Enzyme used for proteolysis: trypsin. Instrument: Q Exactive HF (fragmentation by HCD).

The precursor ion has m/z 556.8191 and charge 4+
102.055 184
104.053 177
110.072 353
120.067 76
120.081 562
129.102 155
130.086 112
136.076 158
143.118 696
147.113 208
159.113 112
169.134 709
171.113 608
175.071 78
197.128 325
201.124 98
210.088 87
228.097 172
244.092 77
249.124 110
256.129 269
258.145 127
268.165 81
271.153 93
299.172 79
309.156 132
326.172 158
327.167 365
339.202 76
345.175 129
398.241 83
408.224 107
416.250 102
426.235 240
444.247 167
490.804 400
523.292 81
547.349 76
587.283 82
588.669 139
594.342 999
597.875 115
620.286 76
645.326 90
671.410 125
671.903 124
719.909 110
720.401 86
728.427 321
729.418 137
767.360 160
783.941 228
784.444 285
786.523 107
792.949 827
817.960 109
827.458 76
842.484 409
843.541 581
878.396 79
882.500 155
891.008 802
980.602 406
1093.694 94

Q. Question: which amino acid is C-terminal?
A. Lysine, K.

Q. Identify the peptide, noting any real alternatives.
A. VASSVPVENFTIHGGLSRILK, 99%

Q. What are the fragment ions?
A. imm(E) at 102.06; imm(H) at 110.07; imm(F) at 120.08; y1-H2O at 129.10; y1-NH3 at 130.09; a2 at 143.12; y1 at 147.11; internal VP-CO at 169.13; b2 at 171.11; internal SS at 175.07; internal VP at 197.13; internal LS at 201.12; internal EN at 244.09; internal FT at 249.12; b3 at 258.15; internal PVE at 326.17; b4-H2O at 327.17; b4 at 345.18; a5 at 416.25; b5-H2O at 426.24; b5 at 444.25; y9²⁺ at 490.80; b6-H2O at 523.29; y10²⁺ at 547.35; internal PVENF at 587.28; y16³⁺ at 594.34; y11²⁺ at 597.88; y12²⁺ at 671.41; y13-NH3²⁺ at 719.91; y13²⁺ at 728.43; y14-H2O²⁺ at 783.94; y14-NH3²⁺ at 784.44; y7 at 786.52; y14²⁺ at 792.95; y15²⁺ at 842.48; y8 at 843.54; y16-NH3²⁺ at 882.50; y16²⁺ at 891.01; y9 at 980.60; y10 at 1093.69

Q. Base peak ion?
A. m/z 594.342 corresponds to y16³⁺, i.e. the last 16 residues (PVENFTIHGGLSRILK), charge 3+.